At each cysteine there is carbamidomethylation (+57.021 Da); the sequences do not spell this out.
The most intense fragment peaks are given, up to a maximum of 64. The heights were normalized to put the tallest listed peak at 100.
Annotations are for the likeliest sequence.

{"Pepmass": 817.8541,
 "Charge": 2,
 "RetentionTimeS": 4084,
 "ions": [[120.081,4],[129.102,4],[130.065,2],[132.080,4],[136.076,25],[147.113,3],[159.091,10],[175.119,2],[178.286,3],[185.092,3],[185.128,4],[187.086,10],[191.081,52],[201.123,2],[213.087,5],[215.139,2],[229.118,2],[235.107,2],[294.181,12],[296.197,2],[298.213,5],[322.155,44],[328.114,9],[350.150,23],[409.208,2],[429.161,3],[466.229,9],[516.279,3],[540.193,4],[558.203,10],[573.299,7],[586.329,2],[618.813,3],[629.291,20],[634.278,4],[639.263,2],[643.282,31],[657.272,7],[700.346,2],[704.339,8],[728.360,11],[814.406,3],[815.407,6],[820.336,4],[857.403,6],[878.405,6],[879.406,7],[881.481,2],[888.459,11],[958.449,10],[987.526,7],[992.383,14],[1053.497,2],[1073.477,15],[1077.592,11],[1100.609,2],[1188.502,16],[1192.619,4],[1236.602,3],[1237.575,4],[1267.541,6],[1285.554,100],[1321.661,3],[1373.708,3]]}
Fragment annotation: [(147.113, "y1"), (294.181, "y2"), (409.208, "y3"), (466.229, "y4"), (629.291, "y5"), (728.360, "y6"), (857.403, "y7"), (958.449, "y8"), (1073.477, "y9"), (1188.502, "y10"), (1285.554, "y11"), (643.282, "y11++"), (350.150, "b2"), (129.102, "y1-H2O"), (1267.541, "y11-H2O"), (634.278, "y11-H2O++"), (322.155, "a2"), (185.092, "internal-PD-CO"), (201.123, "internal-EV-CO"), (213.087, "internal-PD"), (229.118, "internal-EV"), (328.114, "internal-PDD"), (429.161, "internal-PDDT"), (558.203, "internal-PDDTE"), (657.272, "internal-PDDTEV"), (120.081, "F immonium"), (136.076, "Y immonium"), (159.091, "W immonium")]
Best match: YWPDDTEVYGDFK
Probability correct: 0.99
Mods: none
Elemental formula: C77H99N15O25
Bonds covered: 11 of 12
Protein's organism: Homo sapiens
Precursor neutral mass: 1633.694 Da

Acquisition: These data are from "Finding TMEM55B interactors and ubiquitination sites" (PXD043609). Sample: Homo sapiens. The sample: strain: U2OS; material: cells; genotype: overexpression of TMEM55B-GFP; extract: GFP immunoprecipitation, gel bands. Digestion of the proteins employed trypsin. Mass spectrometer Orbitrap Fusion Lumos, fragmentation HCD.